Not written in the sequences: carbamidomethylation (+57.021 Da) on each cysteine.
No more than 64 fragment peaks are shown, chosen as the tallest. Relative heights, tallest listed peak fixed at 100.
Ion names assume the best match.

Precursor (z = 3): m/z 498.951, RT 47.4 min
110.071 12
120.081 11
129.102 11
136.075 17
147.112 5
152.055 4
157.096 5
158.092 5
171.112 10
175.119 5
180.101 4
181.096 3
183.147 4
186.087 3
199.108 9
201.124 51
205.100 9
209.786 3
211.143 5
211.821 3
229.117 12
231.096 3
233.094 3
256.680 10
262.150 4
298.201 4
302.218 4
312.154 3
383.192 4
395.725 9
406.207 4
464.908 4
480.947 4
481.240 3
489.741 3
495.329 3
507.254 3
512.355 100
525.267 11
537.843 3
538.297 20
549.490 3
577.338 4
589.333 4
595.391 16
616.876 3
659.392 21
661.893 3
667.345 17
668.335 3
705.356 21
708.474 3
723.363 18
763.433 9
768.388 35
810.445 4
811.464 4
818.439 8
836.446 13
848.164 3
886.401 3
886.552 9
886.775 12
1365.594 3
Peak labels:
302.218 → y2
512.355 → y4
256.680 → y4^2+
659.392 → y5
199.108 → b2
525.267 → b6
723.363 → b8
836.446 → b9
495.329 → y4-NH3
595.391 → y5-CH4SO
708.474 → y6-CH4SO
589.333 → y11-H2O^2+
181.096 → b2-H2O
507.254 → b6-H2O
705.356 → b8-H2O
818.439 → b9-H2O
171.112 → a2
Best candidate: TPTPAGPTIM[+15.9949]PLIR[+14.0157]
Match probability: 0.90
Formula: C67H115N17O19S
Explained intensity: 42%
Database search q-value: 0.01
Taxon: Homo sapiens
Measured neutral mass: 1493.831 Da
Order not fixed by the main ion series: T1-P2, T3-G6, P7-T8, P11-L12, I13-R14

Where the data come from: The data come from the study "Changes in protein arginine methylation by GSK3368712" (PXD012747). Material from Homo sapiens was analysed. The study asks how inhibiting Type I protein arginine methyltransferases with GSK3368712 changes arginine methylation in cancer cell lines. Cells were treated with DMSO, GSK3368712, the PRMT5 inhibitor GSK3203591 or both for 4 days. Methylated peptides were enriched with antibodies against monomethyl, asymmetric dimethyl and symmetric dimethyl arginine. The digestion used trypsin. Ions fragmented via HCD.